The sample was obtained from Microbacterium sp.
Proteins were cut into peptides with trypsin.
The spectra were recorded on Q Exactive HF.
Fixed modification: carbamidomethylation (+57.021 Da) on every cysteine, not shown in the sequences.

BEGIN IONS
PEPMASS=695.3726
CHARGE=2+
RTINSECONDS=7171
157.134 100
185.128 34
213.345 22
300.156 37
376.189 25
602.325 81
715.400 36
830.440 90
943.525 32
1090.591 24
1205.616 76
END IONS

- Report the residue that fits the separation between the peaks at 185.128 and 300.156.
  Difference 115.028, in line with aspartate (D) (residue mass 115.027).

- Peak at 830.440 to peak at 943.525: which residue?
  Taking the difference yields 113.085, in agreement with leucine or isoleucine (L/I), residue mass 113.084.

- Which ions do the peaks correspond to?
  602.325 → y6
830.440 → y8 +DL
943.525 → y9 +L
1090.591 → y10 +F
1205.616 → y11 +D
185.128 → b2 +AI
300.156 → b3 +D
157.134 → a2
376.189 → int IDF

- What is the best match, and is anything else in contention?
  {"AIDFLDLGALEGR": "99%"}

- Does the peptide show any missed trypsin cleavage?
  None.